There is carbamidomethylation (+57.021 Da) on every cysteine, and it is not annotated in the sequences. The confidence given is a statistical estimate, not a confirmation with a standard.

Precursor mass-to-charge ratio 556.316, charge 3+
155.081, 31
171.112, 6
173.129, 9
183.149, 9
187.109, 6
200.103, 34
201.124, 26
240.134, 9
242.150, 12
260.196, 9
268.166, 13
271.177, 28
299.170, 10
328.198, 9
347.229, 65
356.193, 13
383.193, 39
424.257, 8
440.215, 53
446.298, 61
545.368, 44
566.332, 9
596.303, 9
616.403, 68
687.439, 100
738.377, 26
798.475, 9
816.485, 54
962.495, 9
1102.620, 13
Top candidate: AAGVGPLGDLEAAVVSLK (confidence 99%)
Elemental formula: C74H127N19O24
Backbone bonds with an ion: 12 of 17
Precursor neutral mass: 1665.926 Da
Peak labels: 260.196: y2; 347.229: y3; 446.298: y4; 545.368: y5; 616.403: y6; 687.439: y7; 816.485: y8; 200.103: b3; 299.170: b4; 356.193: b5; 566.332: b7; 738.377: b9; 798.475: y8-18; 962.495: b11-18; 271.177: a4; 328.198: a5; 155.081: internal GP; 171.112: internal LG; 173.129: internal SL-28; 187.109: internal VS; 201.124: internal SL; 242.150: internal AAV; 268.166: internal GPL; 383.193: internal PLGD

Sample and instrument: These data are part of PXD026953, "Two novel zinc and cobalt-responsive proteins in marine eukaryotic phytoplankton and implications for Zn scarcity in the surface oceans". The sample: organism: Thalassiosira pseudonana; strain: CCMP1335; material: whole cells; treatment: cobalt added (no zinc); time: log phase; medium: EDTA-buffered trace metal seawater medium. Enzyme used for proteolysis: trypsin. Spectra were acquired on Q Exactive.